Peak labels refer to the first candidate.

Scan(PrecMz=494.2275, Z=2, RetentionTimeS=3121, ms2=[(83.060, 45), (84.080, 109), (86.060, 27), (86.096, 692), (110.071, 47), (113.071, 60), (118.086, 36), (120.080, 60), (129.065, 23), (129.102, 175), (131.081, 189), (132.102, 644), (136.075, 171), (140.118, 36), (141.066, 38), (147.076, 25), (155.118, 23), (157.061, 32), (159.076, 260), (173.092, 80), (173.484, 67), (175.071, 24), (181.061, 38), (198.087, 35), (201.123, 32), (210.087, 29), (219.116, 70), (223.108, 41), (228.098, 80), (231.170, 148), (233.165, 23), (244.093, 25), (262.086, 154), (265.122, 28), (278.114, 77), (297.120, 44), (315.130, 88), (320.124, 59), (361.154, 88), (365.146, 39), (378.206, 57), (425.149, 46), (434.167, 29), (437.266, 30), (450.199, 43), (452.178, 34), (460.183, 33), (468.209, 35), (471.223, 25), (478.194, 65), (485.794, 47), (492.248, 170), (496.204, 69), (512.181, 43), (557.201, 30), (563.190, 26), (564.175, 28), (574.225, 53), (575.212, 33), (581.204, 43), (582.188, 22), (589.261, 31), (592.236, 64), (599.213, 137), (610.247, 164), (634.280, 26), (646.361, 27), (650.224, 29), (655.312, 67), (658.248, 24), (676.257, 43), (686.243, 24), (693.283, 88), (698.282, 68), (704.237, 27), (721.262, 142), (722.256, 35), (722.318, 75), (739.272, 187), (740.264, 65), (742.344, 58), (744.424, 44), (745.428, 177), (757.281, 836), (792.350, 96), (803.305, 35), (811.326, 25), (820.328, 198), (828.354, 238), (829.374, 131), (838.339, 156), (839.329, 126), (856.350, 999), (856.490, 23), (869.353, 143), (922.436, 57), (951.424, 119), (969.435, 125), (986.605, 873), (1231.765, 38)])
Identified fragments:
- 132.102: y1
- 231.170: y2
- 378.206: y3
- 492.248: y4
- 655.312: y5
- 742.344: y6
- 829.374: y7
- 159.076: b2
- 496.204: b5
- 610.247: b6
- 757.281: b7
- 856.350: b8
- 141.066: b2-H2O
- 228.098: b3-H2O
- 315.130: b4-H2O
- 478.194: b5-H2O
- 592.236: b6-H2O
- 693.283: b7-CH4SO
- 739.272: b7-H2O
- 792.350: b8-CH4SO
- 838.339: b8-H2O
- 839.329: b8-NH3
- 131.081: a2
- 468.209: a5
- 828.354: a8
- 147.076: int. SS-CO
- 157.061: int. SS-H2O
- 175.071: int. SS
- 262.086: int. NM(+15.99)
- 278.114: int. YN
- 361.154: int. NM(+15.99)V
- 365.146: int. SYN
- 425.149: int. YNM(+15.99)
- 452.178: int. SSYN
- 512.181: int. SYNM(+15.99)
- 86.096: imm L/I
- 136.075: imm Y
Interpretation: ASSSYNM(+15.99)VI
How sure: secure, 99%
Modifications: oxidation on M7 | Elemental formula: C41H66N10O16S | Precursor mass error: +2.6 ppm | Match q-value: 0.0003 | Protein match: Guanine nucleotide-binding protein G(s) subunit alpha isoforms short (GNAS, P63092) | Residues: 249-257 | Observed mass: 986.440 Da | Residues whose order the peaks leave open: A1-S2

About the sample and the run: Taxon: Homo sapiens. Conditions of this sample: run type: fraction series; strain: SK-N-MC expressing HLA-A*02:01; material: cells; health: Ewing sarcoma; treatment: untreated; extract: HLA class I peptides (bb7.2 immunoprecipitation); fraction: 10. Prep note: protease digestion skipped. What were the spectra measured on? Orbitrap Fusion.